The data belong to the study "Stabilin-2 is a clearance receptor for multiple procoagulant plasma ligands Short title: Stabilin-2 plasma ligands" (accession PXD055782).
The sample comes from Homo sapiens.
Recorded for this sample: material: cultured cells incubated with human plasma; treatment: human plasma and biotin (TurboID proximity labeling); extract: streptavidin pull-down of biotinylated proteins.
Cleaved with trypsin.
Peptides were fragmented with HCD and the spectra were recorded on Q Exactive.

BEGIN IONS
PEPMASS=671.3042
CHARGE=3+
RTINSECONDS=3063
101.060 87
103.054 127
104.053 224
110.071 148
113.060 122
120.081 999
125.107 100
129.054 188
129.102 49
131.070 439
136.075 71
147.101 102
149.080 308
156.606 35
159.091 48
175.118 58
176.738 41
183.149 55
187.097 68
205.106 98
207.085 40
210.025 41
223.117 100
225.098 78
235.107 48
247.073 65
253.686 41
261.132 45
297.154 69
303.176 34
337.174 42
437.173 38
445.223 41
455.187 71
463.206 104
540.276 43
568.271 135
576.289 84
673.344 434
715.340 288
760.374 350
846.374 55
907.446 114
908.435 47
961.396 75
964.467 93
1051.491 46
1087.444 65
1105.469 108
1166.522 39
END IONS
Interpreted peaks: y1 +R = 175.118, y2 +Q = 303.176, y3 +C[Carbamidomethyl] = 463.206, y4 +L = 576.289, y5 +P = 673.344, y5 2+ = 337.174, y6 +S = 760.374, y7 +F = 907.446, y8 +G = 964.467, y9 +S = 1051.491, y10 +D = 1166.522, b2 +HS = 225.098, b4 +TE = 455.187, b5 +L = 568.271, b6 +F = 715.340, b7 +M = 846.374, b8 +D = 961.396, b10 +SG = 1105.469, y7-H2O 2+ = 445.223, b2-H2O = 207.085, b4-H2O = 437.173, b10-H2O = 1087.444, a5 = 540.276, FS internal = 235.107, MD internal = 247.073, imm. M = 104.053, imm. H = 110.071, imm. F = 120.081
Putative IDs:
1) HSTELFMDSGFSPLC[Carbamidomethyl]QR: 99%
Molecular formula: C86H130N24O28S2
Monoisotopic mass: 2010.8928 Da
Precursor mass error: -1.0 ppm
Bonds covered: 14 of 16
From protein: Acetyl-CoA carboxylase 2 (ACACB, O00763)